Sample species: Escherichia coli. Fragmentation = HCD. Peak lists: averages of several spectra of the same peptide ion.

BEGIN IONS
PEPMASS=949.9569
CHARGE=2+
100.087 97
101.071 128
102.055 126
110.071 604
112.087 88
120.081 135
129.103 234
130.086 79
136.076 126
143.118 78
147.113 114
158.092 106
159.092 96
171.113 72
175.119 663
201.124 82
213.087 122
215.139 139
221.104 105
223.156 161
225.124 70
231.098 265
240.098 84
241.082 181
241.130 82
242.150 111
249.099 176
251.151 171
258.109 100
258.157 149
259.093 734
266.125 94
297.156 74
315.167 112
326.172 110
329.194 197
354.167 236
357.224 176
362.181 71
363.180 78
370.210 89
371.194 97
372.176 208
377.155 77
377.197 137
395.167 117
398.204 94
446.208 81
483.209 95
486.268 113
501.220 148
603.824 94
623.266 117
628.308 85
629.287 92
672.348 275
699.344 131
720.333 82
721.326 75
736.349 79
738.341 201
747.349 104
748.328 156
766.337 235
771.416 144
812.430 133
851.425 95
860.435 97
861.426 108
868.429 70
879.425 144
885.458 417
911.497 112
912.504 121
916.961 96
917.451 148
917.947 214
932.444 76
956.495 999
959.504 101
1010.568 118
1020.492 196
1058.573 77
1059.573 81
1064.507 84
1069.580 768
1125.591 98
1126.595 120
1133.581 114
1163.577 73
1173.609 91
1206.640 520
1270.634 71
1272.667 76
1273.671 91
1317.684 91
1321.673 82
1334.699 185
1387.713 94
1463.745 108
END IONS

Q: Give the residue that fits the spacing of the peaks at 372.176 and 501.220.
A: Observed difference: 129.044. Matching residue: glutamate (E). Residue mass: 129.043.

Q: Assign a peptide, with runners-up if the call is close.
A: EELEQHLANVWEVM[+15.9949]R
Confidence in the match: very high, 98%

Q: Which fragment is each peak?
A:
101.071  imm(Q)
102.055  a1
110.071  imm(H)
112.087  imm(R-NH3)
158.092  y1-NH3
159.092  imm(W)
175.119  y1
231.098  a2
241.082  b2-H2O
258.157  y2-CH4SO
259.093  b2
354.167  b3-H2O
357.224  y3-CH4SO
371.194  int(LEQ)
372.176  b3
377.155  int(EQH-H2O)
395.167  int(EQH)
483.209  b4-H2O
486.268  y4-CH4SO
501.220  b4
629.287  b5
672.348  y5-CH4SO
736.349  y5
738.341  a6
748.328  b6-H2O
766.337  b6
771.416  y6-CH4SO
851.425  a7
861.426  b7-H2O
879.425  b7
885.458  y7-CH4SO
932.444  b8-H2O
956.495  y8-CH4SO
1020.492  y8
1064.507  b9
1069.580  y9-CH4SO
1133.581  y9
1163.577  b10
1206.640  y10-CH4SO
1270.634  y10
1334.699  y11-CH4SO
1463.745  y12-CH4SO

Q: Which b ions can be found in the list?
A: b2, b3, b4, b5, b6, b7, b9 and b10.